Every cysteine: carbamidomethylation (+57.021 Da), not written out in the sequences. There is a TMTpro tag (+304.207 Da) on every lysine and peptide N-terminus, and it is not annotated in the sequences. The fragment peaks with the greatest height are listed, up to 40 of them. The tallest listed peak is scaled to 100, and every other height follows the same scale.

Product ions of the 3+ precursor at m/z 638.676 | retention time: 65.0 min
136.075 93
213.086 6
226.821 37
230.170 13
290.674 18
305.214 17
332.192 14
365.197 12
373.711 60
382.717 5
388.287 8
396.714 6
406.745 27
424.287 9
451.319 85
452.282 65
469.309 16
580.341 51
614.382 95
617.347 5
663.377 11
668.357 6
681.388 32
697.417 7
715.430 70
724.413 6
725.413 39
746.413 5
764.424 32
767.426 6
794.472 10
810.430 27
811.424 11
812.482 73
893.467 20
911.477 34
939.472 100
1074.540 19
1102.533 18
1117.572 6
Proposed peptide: FQTT(+27.99)EYPTYK
Certainty: 0.80
Precursor neutral mass: 1913.006 Da
Assigned peaks:
* 136.075 = immonium Y
* 305.214 = whole tag
* 406.745 = y4++
* 424.287 = a1+
* 451.319 = y1+
* 452.282 = b1+
* 580.341 = b2+
* 614.382 = y2+
* 663.377 = b3-H2O+
* 681.388 = b3+
* 697.417 = y3-H2O+
* 715.430 = y3+
* 794.472 = y4-H2O+
* 810.430 = b4+
* 812.482 = y4+
* 911.477 = a5+
* 939.472 = b5+
* 1074.540 = a6+
* 1102.533 = b6+

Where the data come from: Protease: trypsin. MS instrument: Orbitrap Fusion Lumos.